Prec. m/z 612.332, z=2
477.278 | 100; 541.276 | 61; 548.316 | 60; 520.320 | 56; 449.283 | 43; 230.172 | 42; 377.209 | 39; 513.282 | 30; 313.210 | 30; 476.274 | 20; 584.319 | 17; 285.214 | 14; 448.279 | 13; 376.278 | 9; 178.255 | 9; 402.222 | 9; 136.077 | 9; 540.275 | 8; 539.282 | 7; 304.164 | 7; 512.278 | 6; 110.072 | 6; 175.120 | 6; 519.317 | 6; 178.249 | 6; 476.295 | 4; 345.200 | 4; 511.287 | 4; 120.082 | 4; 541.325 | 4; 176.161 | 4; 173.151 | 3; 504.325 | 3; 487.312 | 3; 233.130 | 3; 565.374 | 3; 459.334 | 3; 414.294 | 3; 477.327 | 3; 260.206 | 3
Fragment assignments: y1 (175.120); y2 (304.164); b2 (414.294); imm Y (136.077); tag ion (230.172)
Rank 1: (+229.16)-ALLYDDER
Reliability: high
Theoretical neutral mass: 1222.6397 Da | Cleavages seen: 3 of 7 | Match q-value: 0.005 | From protein: Restriction modification system DNA specificity domain protein (Dhaf_3953, B8FSH8) | Protein positions: 117-124 | Taxon: Desulfitobacterium hafniense | Precursor neutral mass: 1222.649 Da

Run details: The biological source of the sample is Desulfitobacterium hafniense DCB-2. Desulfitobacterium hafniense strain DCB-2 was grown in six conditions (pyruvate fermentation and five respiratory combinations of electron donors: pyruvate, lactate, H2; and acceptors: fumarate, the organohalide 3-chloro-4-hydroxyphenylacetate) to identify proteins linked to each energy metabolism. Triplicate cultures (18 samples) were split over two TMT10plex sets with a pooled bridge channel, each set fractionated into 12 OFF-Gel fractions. The sample: strain: DCB-2; material: cells; extract: OFF-Gel peptide fraction; fraction: 01. Proteolysis: trypsin. Measured on Orbitrap Fusion Lumos (HCD).